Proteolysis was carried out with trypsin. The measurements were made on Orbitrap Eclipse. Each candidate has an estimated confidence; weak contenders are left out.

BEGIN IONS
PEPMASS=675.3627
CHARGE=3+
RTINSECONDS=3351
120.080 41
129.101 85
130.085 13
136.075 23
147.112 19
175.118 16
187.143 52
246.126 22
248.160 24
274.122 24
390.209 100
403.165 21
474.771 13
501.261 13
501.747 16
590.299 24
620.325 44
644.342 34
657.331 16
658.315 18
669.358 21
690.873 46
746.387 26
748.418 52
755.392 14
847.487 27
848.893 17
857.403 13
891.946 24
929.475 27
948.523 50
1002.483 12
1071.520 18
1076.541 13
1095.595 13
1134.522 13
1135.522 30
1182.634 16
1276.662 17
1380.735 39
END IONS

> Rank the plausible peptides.
- KLC(cam)LEPTSFTVKSEGVTK, probability 0.99

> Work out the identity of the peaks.
m/z 120.08: immonium F
m/z 129.10: y1-H2O+
m/z 130.09: y1-NH3+
m/z 147.11: y1+
m/z 246.13: internal LC(cam)-CO
m/z 248.16: y2+
m/z 274.12: internal LC(cam)
m/z 403.17: internal C(cam)LE
m/z 474.77: y9++
m/z 620.33: y6+
m/z 644.34: b5+
m/z 669.36: parent-H2O+++
m/z 690.87: y13++
m/z 748.42: y7+
m/z 755.39: y14++
m/z 847.49: y8+
m/z 891.95: y16++
m/z 929.48: b8+
m/z 1076.54: b9+
m/z 1095.60: y10+
m/z 1182.63: y11+
m/z 1276.66: b11+
m/z 1380.74: y13+

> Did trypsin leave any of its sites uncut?
Total missed: 2 (after K1 and K12).

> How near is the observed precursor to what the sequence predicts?
The calculated m/z is 675.3626, so the error is +0.1 ppm.

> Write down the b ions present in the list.
b5, b8, b9 and b11.